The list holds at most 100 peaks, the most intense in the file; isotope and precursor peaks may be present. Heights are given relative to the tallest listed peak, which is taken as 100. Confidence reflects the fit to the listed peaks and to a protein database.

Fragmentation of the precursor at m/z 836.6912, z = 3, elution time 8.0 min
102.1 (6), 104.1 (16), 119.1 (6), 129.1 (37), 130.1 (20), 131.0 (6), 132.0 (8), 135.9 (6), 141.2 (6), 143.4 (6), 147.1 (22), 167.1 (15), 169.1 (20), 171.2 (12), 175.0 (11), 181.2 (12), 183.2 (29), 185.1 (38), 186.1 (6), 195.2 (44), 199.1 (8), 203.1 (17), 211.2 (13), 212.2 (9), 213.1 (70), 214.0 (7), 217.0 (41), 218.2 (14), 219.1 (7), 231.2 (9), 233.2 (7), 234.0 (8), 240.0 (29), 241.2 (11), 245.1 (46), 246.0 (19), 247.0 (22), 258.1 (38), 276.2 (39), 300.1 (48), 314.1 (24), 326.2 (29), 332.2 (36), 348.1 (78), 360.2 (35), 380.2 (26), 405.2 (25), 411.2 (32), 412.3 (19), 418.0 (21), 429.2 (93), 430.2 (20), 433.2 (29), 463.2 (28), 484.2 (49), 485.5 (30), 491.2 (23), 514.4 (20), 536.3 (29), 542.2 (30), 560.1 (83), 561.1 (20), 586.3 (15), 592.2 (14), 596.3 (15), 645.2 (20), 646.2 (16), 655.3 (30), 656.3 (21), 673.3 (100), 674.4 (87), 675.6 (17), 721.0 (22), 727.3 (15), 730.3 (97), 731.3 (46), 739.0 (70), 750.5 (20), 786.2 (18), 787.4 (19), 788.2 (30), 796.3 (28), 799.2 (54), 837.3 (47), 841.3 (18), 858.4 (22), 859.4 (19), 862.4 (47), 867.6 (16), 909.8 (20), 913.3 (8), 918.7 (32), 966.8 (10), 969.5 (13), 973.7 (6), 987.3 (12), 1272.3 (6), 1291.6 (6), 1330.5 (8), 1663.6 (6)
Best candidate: IPDSEMLMDEGTSDEKGHMEEK - confident, 99%
Modified residues: none
Calculated monoisotopic mass: 2507.0502 Da
Error: +0.6 ppm
Matched intensity: 35%
Bond coverage: 13 of 21
Observed mass: 2507.052 Da
Fragment assignments:
104.1  immonium M
129.1  y1-H2O+
147.1  y1+
183.2  a2+
203.1  y3++
211.2  b2+
276.2  y2+
326.2  b3+
405.2  y3+
514.4  a5+
536.3  y4+
542.2  b5+
655.3  b6-H2O+ or y5-H2O+
673.3  y5+ or b6+
730.3  y6+
731.3  y6+ 13C
739.0  y13++
786.2  b7+
787.4  y14-H2O++
788.2  b21+++
796.3  y14++
799.2  y21+++
841.3  y7-NH3+
858.4  y7+
918.7  y16++ or b17++
969.5  y8-H2O+
987.3  y8+ or b18++
1330.5  y12-NH3+

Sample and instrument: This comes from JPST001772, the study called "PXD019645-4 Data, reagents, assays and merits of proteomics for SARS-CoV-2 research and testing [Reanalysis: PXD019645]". Proteolysis was carried out with trypsin. MS/MS acquired on Orbitrap Fusion Lumos. Expect fragment mass errors of up to 0.5 m/z.